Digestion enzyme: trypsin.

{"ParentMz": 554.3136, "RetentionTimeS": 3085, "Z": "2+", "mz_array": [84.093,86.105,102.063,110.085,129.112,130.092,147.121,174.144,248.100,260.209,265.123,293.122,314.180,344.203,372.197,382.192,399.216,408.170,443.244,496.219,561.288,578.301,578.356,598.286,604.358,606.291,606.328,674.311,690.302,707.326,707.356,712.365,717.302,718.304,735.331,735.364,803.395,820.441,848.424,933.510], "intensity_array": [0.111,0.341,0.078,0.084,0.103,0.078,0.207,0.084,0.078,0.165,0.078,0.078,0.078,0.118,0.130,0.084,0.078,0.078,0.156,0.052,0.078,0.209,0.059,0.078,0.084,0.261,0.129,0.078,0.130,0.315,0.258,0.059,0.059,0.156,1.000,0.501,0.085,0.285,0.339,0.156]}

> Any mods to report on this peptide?
No, there is none to report.

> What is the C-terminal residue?
Lysine [K].

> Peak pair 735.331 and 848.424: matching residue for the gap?
Observed 113.093, residue mass 113.084, matched to leucine or isoleucine (L/I).

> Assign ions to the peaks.
129.112: a1
344.203: a3
372.197: b3
443.244: b4
578.301: a5
606.291: b5
718.304: b6-NH3
735.331: b6
820.441: y7-NH3
848.424: b7
933.510: y8-H2O

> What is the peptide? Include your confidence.
1. RNTAYEILK [0.95]

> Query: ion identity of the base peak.
Assignment for m/z 735.331: b6, i.e. the first 6 residues (RNTAYE), charge 1+.

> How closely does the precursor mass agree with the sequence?
Since the calculated m/z is 554.3115, the error works out to +3.8 ppm.